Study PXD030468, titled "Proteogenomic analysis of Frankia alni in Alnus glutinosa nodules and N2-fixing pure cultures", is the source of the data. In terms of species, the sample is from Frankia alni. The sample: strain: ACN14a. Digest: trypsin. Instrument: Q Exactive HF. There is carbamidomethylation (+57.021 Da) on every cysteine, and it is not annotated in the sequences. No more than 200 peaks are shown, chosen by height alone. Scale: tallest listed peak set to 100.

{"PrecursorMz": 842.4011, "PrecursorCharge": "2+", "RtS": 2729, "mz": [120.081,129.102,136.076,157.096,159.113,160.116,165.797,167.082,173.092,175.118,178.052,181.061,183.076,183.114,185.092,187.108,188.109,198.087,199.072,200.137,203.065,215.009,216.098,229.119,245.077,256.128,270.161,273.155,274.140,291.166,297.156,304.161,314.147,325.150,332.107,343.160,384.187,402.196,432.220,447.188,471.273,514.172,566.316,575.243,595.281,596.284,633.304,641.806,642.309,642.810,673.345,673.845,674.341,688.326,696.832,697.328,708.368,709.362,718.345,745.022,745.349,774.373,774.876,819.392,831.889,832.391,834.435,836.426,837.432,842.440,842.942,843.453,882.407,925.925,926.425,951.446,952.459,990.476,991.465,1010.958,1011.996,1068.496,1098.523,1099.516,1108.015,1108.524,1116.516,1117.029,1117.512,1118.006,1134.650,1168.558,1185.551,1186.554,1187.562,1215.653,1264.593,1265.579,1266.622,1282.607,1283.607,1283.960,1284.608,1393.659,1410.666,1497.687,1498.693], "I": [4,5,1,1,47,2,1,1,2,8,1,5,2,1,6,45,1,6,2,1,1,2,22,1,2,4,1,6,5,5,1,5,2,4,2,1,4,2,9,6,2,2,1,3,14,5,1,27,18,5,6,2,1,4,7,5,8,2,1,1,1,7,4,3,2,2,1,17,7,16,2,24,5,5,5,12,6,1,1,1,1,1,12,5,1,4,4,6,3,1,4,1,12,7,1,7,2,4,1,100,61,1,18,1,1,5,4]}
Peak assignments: imm. F 120.081, imm. Y 136.076, internal-PS-CO 157.096, a2 159.113, a2 isotope 160.116, internal-PS-H2O 167.082, y1 175.118, internal-PS 185.092, b2 187.108, b2 isotope 188.109, internal-SQ-H2O 198.087, internal-SQ 216.098, b3-H2O 256.128, b3 274.140, y2 304.161, b4-H2O 384.187, b4 402.196, y3 432.220, internal-PSFD 447.188, internal-PSFDQ 575.243, y4 595.281, y4 isotope 596.284, y10^2+ 641.806, y10^2+ isotope 642.309, y10^2+ 2nd isotope 642.810, internal-PSFDQL 688.326, y11-H2O^2+ 696.832, y11-H2O^2+ isotope 697.328, y5 708.368, y6-NH3 819.392, y6 836.426, y6 isotope 837.432, y7 951.446, y8 1098.523, y8 isotope 1099.516, y9 1185.551, y9 isotope 1186.554, y9 2nd isotope 1187.562, y10-H2O 1264.593, y10-NH3 1265.579, y10 1282.607, y10 isotope 1283.607, y10 2nd isotope 1284.608, y11 1410.666, y12 1497.687, y12 isotope 1498.693
Best candidate: SVSQPSFDQLYQER
Conf.: 0.99
Competing matches: -
Modifications: none
Molecular formula: C73H110N20O26
Calculated monoisotopic mass: 1682.7900 Da
Error: -1.4 ppm
Explained intensity: 74%
Backbone bonds with an ion: 12 of 13
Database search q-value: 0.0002
Protein match: Ferredoxin oxidoreductase beta-subunit (FRAAL6798, Q0RAW9)
Location: 321-334
Species: Frankia alni
Measured neutral mass: 1682.788 Da